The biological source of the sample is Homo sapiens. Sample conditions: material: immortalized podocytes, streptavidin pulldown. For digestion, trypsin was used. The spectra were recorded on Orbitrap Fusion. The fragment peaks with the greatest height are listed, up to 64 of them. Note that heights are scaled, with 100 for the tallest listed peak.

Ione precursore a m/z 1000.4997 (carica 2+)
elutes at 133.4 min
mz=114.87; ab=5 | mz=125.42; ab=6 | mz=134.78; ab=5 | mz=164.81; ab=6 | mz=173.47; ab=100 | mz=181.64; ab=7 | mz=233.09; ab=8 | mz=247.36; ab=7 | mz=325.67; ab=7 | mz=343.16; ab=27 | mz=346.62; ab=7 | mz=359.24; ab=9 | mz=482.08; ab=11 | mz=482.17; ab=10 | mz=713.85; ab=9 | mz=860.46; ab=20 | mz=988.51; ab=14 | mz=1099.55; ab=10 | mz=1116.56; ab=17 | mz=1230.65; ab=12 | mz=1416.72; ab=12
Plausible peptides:
1) LNDLEDALQQAK[Carboxymethyl]EDLAR (prob. 35%)
Assigned peaks:
359.24  y3
860.46  y7
988.51  y8
1116.56  y9
343.16  b3
1099.55  y9-NH3